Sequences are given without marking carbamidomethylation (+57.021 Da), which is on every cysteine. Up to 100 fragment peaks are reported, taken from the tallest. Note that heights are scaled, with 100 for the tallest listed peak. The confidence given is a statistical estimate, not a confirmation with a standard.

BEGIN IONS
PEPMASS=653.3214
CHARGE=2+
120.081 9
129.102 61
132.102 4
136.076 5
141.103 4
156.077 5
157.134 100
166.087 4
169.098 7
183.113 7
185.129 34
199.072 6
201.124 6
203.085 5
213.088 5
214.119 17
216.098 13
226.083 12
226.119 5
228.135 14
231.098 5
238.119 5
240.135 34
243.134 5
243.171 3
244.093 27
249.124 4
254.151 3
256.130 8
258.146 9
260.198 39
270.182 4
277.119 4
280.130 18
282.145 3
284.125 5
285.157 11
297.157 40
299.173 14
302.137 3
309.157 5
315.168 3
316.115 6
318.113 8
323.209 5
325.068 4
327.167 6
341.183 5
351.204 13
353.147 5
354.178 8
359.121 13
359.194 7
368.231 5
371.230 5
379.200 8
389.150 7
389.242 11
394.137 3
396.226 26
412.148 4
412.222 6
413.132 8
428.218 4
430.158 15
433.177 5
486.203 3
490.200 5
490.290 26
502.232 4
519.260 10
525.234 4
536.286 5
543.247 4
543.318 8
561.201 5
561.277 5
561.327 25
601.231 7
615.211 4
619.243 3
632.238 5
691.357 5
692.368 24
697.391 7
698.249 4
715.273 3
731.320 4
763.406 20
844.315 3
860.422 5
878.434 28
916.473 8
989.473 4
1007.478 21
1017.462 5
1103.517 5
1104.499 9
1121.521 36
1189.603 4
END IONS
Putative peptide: ALNEDAMATEKL (confidence 0.99)
Formula: C54H92N14O21S
Monoisotopic mass: 1304.6282 Da
Error: +0.0 ppm
Intensity explained: 59%
Bonds covered: 10 of 11
Protein match: Transaldolase (tald-1, Q966C7)
Position in protein: 286-297
Precursor neutral mass: 1304.628 Da
Order not shown by the fragments: A1-L2
Identified fragments:
132.102 → y1
260.198 → y2
389.242 → y3
490.290 → y4
561.327 → y5
692.368 → y6
763.406 → y7
878.434 → y8
1007.478 → y9
1121.521 → y10
185.129 → b2
299.173 → b3
428.218 → b4
543.247 → b5
243.171 → y2-NH3
371.230 → y3-H2O
543.318 → y5-H2O
860.422 → y8-H2O
989.473 → y9-H2O
1103.517 → y10-H2O
1104.499 → y10-NH3
282.145 → b3-NH3
525.234 → b5-H2O
157.134 → a2
203.085 → internal-AM
213.088 → internal-TE-H2O
216.098 → internal-NE-CO
226.083 → internal-NE-H2O
228.135 → internal-LN
231.098 → internal-TE
240.135 → internal-EK-H2O
244.093 → internal-NE
258.146 → internal-EK
284.125 → internal-ATE-H2O
302.137 → internal-ATE
316.115 → internal-EDA
318.113 → internal-DAM
341.183 → internal-TEK-H2O
359.121 → internal-NED
359.194 → internal-TEK
389.150 → internal-DAMA
430.158 → internal-NEDA
433.177 → internal-MATE

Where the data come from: Source species: Caenorhabditis elegans. Conditions of this sample: strain: syp-4::ha(ie29); gfp::cosa-1(meIs8); genotype: HA-tagged SYP-4, GFP-tagged COSA-1; material: meiotic nuclei from germline; time: young adult (48 hours after L1); medium: peptone-enriched nematode growth medium with E. coli OP50; treatment: bait: anti-HA antibody (SYP-4::HA); extract: anti-HA immunoprecipitation, in-gel digestion. Proteolysis: chymotrypsin.